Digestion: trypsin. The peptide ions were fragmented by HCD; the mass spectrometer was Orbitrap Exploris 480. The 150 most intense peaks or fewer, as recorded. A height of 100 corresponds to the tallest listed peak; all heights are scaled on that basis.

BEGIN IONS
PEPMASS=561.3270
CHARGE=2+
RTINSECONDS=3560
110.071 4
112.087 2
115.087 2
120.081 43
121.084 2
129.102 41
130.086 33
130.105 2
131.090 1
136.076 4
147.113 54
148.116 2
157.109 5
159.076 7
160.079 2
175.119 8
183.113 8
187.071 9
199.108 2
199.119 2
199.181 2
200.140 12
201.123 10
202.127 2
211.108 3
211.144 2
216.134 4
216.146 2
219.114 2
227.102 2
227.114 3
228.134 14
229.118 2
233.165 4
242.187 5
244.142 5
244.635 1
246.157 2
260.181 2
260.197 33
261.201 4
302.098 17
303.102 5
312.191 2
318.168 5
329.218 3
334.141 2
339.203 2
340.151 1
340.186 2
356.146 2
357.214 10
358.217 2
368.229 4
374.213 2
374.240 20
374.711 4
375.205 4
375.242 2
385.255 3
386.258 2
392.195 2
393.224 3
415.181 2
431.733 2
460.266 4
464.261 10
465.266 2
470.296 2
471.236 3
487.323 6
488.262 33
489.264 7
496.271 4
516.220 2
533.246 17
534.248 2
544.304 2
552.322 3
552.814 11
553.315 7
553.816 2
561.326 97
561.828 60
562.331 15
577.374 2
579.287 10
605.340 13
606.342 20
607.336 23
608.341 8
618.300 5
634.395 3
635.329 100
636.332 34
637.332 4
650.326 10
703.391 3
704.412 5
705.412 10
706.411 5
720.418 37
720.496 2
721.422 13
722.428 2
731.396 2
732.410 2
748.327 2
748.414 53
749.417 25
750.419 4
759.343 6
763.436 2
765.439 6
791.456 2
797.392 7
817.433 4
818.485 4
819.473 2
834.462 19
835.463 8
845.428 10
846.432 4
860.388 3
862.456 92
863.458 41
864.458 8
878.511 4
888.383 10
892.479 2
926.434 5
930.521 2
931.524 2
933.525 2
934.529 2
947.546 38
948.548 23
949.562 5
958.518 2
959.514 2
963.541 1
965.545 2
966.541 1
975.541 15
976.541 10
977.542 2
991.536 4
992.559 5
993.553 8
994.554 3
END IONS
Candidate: RSPFFINLK
Est. probability: 99%
Modified residues: none; Formula: C54H84N14O12; Calculated monoisotopic mass: 1120.6393 Da; Matched intensity: 77%; Bond coverage: 7 of 8
What each peak is: 112.087 Imm-R-NH3, 120.081 Imm-F, 121.084 Imm-F isotope, 129.102 y1-H2O, 130.086 y1-NH3, 130.105 y1-H2O isotope, 131.090 y1-NH3 isotope, 147.113 y1, 148.116 y1 isotope, 200.140 IN-CO internal, 216.146 a2, 227.114 b2-NH3, 228.134 IN internal, 242.187 y2-H2O, 244.142 b2, 244.635 b4²⁺, 260.197 y2, 261.201 y2 isotope, 318.168 b5²⁺, 357.214 y3-NH3, 358.217 y3-NH3 isotope, 374.240 y3, 374.711 b6²⁺, 375.205 FIN internal, 375.242 y3 isotope, 392.195 PFF internal, 431.733 b7²⁺, 460.266 a4, 470.296 y4-NH3, 471.236 b4-NH3, 487.323 y4, 488.262 b4, 489.264 b4 isotope, 552.322 prec-H2O²⁺, 552.814 prec-NH3²⁺, 553.315 prec-NH3²⁺ isotope, 553.816 prec-NH3²⁺ 2nd isotope, 561.326 prec²⁺, 561.828 prec²⁺ isotope, 562.331 prec²⁺ 2nd isotope, 607.336 a5, 608.341 a5 isotope, 618.300 b5-NH3, 634.395 y5, 635.329 b5, 636.332 b5 isotope, 637.332 b5 2nd isotope, 720.418 a6, 721.422 a6 isotope, 722.428 a6 2nd isotope, 732.410 PFFINL internal, 748.414 b6, 749.417 b6 isotope, 750.419 b6 2nd isotope, 834.462 a7, 835.463 a7 isotope, 845.428 b7-NH3, 846.432 b7-NH3 isotope, 862.456 b7, 863.458 b7 isotope, 864.458 b7 2nd isotope, 878.511 y7, 947.546 a8, 948.548 a8 isotope, 958.518 b8-NH3, 959.514 b8-NH3 isotope, 965.545 y8, 966.541 y8 isotope, 975.541 b8, 976.541 b8 isotope, 977.542 b8 2nd isotope
Looks chimeric with: FRDNPEEFADAFAR (3+, m/z 562.26): 175.119 y1, 246.157 y2, 393.224 y3, 464.261 y4, 533.246 b4, 579.287 y5, 650.326 y6, 759.343 b6, 797.392 y7, 888.383 b7, 926.434 y8